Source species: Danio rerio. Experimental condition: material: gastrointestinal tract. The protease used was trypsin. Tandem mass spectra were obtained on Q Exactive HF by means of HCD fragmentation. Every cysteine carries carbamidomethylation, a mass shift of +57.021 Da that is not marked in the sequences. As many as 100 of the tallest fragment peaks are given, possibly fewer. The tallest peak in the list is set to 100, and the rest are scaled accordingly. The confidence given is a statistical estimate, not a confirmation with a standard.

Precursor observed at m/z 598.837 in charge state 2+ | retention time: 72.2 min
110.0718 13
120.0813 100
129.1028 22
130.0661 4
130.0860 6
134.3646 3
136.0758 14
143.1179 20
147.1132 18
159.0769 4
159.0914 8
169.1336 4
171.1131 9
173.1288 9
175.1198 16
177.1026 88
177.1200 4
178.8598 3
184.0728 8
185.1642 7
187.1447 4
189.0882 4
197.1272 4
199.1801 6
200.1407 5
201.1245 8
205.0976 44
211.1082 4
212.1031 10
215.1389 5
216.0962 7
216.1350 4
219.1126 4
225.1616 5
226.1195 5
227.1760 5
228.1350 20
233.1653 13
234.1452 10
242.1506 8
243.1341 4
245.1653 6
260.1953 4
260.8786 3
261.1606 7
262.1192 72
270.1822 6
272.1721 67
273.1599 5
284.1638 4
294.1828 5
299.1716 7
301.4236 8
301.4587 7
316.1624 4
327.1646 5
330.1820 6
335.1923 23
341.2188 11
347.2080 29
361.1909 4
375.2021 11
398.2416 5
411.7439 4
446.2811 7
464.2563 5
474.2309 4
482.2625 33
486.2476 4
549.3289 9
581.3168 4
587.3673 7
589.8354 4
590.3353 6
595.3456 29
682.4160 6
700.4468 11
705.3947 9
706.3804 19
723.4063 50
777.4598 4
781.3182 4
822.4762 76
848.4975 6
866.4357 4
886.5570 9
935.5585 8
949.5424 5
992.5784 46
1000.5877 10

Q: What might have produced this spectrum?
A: GFGLVQIFTSK 99%

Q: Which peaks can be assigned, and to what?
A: 147.1132 y1, 234.1452 y2, 335.1923 y3, 482.2625 y4, 595.3456 y5, 723.4063 y6, 822.4762 y7, 411.7439 y7^2, 935.5585 y8, 992.5784 y9, 205.0976 b2, 262.1192 b3, 375.2021 b4, 129.1028 y1-H2O, 130.0860 y1-NH3, 216.1350 y2-H2O, 464.2563 y4-H2O, 705.3947 y6-H2O, 706.3804 y6-NH3, 177.1026 a2, 347.2080 a4, 589.8354 precursor-H2O^2, 143.1179 internal-GL-CO, 171.1131 internal-GL, 189.0882 internal-TS, 200.1407 internal-VQ-CO, 228.1350 internal-VQ, 233.1653 internal-IF-CO, 242.1506 internal-QI, 261.1606 internal-IF, 270.1822 internal-GLV, 341.2188 internal-LVQ, 398.2416 internal-GLVQ, 120.0813 F immonium